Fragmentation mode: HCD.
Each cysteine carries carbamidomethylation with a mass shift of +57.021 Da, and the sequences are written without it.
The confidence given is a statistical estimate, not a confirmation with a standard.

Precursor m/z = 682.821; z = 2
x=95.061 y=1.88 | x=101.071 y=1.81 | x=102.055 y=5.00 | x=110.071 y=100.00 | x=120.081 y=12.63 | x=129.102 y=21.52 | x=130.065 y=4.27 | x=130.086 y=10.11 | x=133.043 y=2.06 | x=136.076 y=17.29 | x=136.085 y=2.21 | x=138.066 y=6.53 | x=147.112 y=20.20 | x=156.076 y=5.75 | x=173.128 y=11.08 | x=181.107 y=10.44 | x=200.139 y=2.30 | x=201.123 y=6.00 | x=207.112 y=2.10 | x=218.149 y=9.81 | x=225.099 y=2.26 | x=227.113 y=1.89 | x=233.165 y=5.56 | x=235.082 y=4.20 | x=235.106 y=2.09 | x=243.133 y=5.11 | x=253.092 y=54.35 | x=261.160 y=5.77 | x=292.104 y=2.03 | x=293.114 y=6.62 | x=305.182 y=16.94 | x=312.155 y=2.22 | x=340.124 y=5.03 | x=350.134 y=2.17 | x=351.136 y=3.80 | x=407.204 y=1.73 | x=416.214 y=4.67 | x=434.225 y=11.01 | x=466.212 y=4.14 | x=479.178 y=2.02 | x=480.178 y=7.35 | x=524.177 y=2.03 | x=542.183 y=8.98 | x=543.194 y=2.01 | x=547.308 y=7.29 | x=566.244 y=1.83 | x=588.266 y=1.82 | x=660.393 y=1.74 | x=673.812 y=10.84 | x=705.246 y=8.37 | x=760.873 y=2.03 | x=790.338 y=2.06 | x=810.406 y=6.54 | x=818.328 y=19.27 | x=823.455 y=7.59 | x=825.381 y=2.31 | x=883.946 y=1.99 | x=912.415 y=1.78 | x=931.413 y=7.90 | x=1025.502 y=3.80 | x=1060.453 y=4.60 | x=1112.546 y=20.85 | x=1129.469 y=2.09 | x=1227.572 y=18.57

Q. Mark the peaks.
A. 102.055: immonium E; 110.071: immonium H; 129.102: y1-H2O+; 130.086: y1-NH3+; 136.076: immonium Y; 147.112: y1+; 200.139: y2-H2O+; 201.123: y2-NH3+; 218.149: y2+; 225.099: a2+; 235.082: b2-H2O+; 243.133: internal LE; 253.092: b2+; 305.182: y3+; 340.124: b3+; 416.214: y4-H2O+; 434.225: y4+; 466.212: b8++; 524.177: b5-H2O+; 542.183: b5+; 547.308: y5+; 660.393: y6+; 673.812: prec-H2O++; 705.246: b6+; 790.338: a7+; 818.328: b7+; 823.455: y7+; 931.413: b8+; 1060.453: b9+; 1112.546: y10+; 1129.469: b10-H2O+; 1227.572: y11+

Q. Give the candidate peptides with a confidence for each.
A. HDSSDYLLESAK, probability 99%

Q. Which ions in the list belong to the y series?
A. y1, y2, y3, y4, y5, y6, y7, y10 and y11.

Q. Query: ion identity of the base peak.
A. m/z 110.071 is assigned as immonium H, that is, the immonium ion of histidine.

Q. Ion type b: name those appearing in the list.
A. b2, b3, b5, b6, b7, b8 and b9.